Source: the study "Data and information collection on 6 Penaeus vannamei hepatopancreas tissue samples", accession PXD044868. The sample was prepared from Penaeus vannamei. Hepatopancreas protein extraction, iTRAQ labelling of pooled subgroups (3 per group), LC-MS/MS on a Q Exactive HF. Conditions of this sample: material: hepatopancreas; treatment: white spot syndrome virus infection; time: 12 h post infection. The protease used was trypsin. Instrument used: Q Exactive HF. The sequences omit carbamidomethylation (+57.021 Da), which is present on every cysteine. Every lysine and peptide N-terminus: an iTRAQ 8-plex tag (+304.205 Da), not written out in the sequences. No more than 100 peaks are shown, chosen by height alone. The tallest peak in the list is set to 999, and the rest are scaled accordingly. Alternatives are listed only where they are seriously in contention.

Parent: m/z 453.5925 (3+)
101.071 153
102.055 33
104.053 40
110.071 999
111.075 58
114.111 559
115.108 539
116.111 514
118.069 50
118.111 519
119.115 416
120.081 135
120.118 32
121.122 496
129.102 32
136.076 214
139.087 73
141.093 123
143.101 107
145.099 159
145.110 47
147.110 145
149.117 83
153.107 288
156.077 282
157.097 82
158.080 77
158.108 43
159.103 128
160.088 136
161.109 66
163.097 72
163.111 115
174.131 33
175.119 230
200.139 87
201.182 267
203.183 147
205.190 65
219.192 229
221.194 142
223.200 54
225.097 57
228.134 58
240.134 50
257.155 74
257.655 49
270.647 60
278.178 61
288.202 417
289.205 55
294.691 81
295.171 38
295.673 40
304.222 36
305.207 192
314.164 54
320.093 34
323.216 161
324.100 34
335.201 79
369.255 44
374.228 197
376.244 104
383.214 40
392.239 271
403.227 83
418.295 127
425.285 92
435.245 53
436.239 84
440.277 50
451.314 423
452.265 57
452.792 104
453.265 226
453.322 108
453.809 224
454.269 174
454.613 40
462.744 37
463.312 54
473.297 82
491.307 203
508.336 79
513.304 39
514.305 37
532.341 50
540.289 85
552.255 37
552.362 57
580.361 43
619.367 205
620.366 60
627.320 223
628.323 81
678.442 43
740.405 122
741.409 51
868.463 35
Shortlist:
#1 SVQISHDLR 99%
PTMs: only the fixed ones; Formula: C51[13C]7H99N18[15N]O18; Calculated monoisotopic mass: 1357.7621 Da; Precursor error: -4.7 ppm; Matched intensity: 48%; Backbone bonds with an ion: 8 of 8; Protein match: Cadherin domain-containing protein (C7M84_013426, A0A423SW38); Taxon: Penaeus vannamei; Neutral mass: 1357.756 Da
Interpreted peaks:
  101.071 Q immonium
  110.071 H immonium
  111.075 H immonium 13C
  114.111 reporter ion
  115.108 reporter ion
  116.111 reporter ion
  118.111 reporter ion
  119.115 reporter ion
  120.118 reporter ion
  121.122 reporter ion
  175.119 y1
  270.647 y4 2+
  288.202 y2
  289.205 y2 13C
  314.164 y5 2+
  392.239 b1
  403.227 y3
  463.312 a2
  473.297 b2-H2O
  491.307 b2
  540.289 y4
  619.367 b3
  620.366 b3 13C
  627.320 y5
  628.323 y5 13C
  740.405 y6
  741.409 y6 13C
  868.463 y7